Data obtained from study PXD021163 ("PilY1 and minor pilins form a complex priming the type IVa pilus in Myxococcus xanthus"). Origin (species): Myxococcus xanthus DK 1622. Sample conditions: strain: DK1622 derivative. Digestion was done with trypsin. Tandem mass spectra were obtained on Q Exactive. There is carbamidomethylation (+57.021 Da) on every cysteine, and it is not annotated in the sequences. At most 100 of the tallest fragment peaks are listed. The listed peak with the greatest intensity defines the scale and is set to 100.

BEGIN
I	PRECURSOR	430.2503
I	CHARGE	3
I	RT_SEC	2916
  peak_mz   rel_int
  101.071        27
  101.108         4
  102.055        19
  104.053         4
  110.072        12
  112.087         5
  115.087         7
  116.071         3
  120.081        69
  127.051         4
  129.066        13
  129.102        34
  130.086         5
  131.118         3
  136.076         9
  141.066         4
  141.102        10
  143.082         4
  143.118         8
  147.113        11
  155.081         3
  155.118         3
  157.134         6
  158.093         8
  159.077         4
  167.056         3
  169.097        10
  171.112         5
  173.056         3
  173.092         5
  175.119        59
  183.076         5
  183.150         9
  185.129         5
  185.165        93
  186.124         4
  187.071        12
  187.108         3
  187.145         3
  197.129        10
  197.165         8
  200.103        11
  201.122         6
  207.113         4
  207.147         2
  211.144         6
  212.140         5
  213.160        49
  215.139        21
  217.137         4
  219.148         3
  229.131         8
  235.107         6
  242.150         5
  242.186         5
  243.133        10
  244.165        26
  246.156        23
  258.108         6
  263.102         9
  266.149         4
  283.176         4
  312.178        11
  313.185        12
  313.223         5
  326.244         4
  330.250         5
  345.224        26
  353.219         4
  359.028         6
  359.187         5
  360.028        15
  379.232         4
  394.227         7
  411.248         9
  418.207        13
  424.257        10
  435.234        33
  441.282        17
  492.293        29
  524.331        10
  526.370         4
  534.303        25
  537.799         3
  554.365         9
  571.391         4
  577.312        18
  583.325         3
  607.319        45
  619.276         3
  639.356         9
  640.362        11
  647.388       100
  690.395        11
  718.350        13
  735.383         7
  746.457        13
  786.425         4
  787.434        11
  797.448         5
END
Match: KIAQLQDFVAR
Estimated confidence: 0.99
Molecular formula: C58H97N17O16; Calculated mass: 1287.7299 Da; Matched intensity: 32%; Bond coverage: 9 of 10; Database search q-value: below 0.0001; Species: Myxococcus xanthus
Fragment ions:
101.071	immonium Q
101.108	a1
112.087	immonium R-NH3
120.081	immonium F
158.093	y1-NH3
175.119	y1
212.140	b4-H2O 2+
229.131	y2-NH3
242.186	b2
246.156	y2
313.185	internal-IAQ
313.223	b3
345.224	y3
359.187	y6-H2O 2+
424.257	b4-NH3
441.282	b4
492.293	y4
526.370	a5
554.365	b5
607.319	y5
718.350	y6-NH3
735.383	y6
797.448	b7
Probable second peptide in the scan: IEAGEFDLVHR, charge 3, m/z 429.22; its peaks: b2 243.133, y2 312.178, y3 411.248, y4 524.331, y5 639.356, y6 786.425